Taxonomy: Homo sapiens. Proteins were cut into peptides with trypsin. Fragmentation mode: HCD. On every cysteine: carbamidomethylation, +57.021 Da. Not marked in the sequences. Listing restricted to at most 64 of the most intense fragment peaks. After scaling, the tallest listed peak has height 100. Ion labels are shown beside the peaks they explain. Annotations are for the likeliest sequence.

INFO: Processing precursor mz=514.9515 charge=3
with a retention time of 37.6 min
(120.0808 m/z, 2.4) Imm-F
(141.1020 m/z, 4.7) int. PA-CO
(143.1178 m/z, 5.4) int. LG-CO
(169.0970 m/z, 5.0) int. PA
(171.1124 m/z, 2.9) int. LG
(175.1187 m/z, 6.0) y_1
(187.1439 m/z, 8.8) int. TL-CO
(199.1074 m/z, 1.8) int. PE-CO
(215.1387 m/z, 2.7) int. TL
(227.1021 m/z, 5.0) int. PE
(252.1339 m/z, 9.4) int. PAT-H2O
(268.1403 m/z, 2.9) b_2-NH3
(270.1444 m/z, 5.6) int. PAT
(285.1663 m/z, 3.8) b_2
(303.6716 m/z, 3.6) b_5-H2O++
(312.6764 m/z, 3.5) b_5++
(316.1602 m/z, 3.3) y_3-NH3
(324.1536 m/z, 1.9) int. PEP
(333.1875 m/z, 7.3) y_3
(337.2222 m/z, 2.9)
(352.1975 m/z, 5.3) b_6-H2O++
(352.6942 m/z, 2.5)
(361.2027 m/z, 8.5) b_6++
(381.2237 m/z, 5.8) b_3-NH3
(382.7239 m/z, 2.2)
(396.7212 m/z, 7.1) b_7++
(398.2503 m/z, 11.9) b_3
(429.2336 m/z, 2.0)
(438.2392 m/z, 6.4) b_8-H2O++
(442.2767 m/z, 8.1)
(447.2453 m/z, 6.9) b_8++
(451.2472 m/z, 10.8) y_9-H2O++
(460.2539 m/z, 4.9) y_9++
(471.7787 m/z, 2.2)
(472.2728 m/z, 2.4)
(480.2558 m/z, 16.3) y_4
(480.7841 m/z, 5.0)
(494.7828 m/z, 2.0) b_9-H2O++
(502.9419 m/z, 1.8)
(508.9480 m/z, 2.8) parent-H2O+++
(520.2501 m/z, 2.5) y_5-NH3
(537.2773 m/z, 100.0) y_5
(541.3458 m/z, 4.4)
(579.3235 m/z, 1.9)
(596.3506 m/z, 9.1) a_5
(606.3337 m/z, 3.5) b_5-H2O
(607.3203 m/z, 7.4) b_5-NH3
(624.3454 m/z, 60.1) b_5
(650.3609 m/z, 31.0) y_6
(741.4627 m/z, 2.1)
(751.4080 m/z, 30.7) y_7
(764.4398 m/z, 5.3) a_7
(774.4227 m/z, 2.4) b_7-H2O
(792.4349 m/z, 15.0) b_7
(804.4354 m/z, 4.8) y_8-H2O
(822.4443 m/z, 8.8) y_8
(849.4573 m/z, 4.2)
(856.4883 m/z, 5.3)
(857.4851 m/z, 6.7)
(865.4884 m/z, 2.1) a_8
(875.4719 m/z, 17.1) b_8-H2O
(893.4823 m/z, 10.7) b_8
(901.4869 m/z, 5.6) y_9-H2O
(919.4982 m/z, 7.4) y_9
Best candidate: QRLPEPATLGFSAR
Confidence: very high, 99%
Molecular formula: C68H111N21O20
Calculated monoisotopic mass: 1541.8314 Da
Precursor error: +0.8 ppm
Matched intensity: 90%
Bonds covered: 10 of 13
Order not shown by the fragments: Q1-R2, P4-E5, S12-A13